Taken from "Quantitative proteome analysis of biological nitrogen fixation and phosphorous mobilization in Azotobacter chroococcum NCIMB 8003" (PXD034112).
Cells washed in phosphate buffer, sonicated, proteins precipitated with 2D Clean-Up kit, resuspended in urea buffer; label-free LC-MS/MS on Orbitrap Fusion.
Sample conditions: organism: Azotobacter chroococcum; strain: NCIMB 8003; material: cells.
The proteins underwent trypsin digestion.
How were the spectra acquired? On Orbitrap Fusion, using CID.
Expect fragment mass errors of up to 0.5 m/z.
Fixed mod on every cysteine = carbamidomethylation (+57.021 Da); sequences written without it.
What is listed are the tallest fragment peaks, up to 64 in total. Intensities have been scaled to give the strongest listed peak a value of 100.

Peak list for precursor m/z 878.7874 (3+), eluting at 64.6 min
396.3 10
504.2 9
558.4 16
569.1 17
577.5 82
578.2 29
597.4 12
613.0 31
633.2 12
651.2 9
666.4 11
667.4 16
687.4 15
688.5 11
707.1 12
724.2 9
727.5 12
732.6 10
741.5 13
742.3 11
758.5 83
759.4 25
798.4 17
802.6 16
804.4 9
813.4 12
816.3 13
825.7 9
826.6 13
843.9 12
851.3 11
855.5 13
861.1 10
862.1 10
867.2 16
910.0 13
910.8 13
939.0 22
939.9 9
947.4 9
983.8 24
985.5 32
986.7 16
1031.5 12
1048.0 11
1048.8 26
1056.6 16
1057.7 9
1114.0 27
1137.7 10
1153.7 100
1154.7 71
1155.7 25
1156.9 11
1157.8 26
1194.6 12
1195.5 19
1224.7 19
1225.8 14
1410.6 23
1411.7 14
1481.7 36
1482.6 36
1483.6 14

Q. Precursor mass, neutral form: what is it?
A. Taking the proton mass 1.00728 off the m/z and then multiplying by 3 gives 2633.340 Da.

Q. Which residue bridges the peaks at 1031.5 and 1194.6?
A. Measured gap 163.1 versus residue mass 163.1: a match to tyrosine (Y).

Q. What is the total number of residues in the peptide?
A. 24 residues.

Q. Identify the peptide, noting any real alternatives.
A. ASYSMEFSKYSEAPANIAEAIVKK
Probability: 0.99

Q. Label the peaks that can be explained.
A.
m/z 558.4: y5
m/z 577.5: y11++
m/z 613.0: y12++
m/z 687.4: y6
m/z 732.6: b13-H2O++
m/z 741.5: b13++ or y7-NH3
m/z 758.5: y7
m/z 759.4: y7 M+1
m/z 798.4: b7-H2O
m/z 802.6: y15++
m/z 816.3: b7
m/z 825.7: b15++
m/z 910.0: y17++
m/z 939.0: b17++
m/z 983.8: y18++
m/z 985.5: y9
m/z 986.7: y9 M+1
m/z 1031.5: b9
m/z 1048.0: y19++
m/z 1056.6: y10
m/z 1057.7: y10 M+1
m/z 1153.7: y11
m/z 1154.7: y11 M+1
m/z 1194.6: b10
m/z 1224.7: y12
m/z 1225.8: y12 M+1
m/z 1410.6: b12
m/z 1411.7: b12 M+1
m/z 1481.7: b13
m/z 1482.6: b13 M+1

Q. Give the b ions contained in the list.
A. b7, b9, b10, b12, b13, b15 and b17.

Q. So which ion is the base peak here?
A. The peak at m/z 1153.7 is the ion y11, which here means the last 11 residues (PANIAEAIVKK), charge 1+.

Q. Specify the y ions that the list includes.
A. y5, y6, y7, y9, y10, y11, y12, y15, y17, y18 and y19.

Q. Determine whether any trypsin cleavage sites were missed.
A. missed=2; after K9 and K23.